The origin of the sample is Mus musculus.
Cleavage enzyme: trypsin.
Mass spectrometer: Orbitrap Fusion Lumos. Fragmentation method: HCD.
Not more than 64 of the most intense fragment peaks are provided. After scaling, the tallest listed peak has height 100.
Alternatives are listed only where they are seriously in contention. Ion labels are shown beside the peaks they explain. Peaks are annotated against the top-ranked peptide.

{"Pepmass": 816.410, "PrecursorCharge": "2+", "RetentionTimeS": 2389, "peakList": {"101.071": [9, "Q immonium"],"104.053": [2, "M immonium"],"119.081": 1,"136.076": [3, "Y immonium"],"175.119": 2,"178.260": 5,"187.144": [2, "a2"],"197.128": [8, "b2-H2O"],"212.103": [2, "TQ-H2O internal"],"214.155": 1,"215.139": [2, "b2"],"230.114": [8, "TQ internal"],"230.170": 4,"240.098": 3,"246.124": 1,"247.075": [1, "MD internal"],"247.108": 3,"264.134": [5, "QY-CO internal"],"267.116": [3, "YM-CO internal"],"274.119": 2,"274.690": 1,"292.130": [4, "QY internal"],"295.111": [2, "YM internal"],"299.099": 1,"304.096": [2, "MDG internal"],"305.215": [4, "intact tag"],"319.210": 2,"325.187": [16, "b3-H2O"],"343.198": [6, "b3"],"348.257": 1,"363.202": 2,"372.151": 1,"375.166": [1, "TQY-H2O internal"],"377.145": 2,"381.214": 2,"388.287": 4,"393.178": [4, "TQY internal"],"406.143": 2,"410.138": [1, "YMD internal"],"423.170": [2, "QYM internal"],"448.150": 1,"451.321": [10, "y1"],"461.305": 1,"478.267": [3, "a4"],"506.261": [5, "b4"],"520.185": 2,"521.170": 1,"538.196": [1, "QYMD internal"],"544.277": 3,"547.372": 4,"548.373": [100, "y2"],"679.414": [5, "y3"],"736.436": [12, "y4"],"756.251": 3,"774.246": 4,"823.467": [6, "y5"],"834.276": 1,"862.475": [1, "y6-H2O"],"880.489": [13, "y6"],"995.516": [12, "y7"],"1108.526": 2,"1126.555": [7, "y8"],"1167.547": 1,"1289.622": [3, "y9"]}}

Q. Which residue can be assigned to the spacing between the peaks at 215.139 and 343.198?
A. Between the peaks lies a gap of 128.059, matching glutamine (Q), for which the residue mass is 128.059.

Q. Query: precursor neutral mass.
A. A neutral mass of 1630.805 Da follows from (m/z − 1.00728) × 2.

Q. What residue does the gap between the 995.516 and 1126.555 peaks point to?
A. The spacing comes out at 131.039. That corresponds to methionine (M), residue mass 131.040.

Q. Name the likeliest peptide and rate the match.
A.
1) LTQYMDGSGMPK[TMTpro] [0.99]

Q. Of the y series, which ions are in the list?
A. y1, y2, y3, y4, y5, y6, y7, y8 and y9.

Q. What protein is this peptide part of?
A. Calcium/calmodulin-dependent protein kinase type II subunit delta (Camk2d, Q6PHZ2), residues 434 to 445.

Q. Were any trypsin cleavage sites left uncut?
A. No site was missed.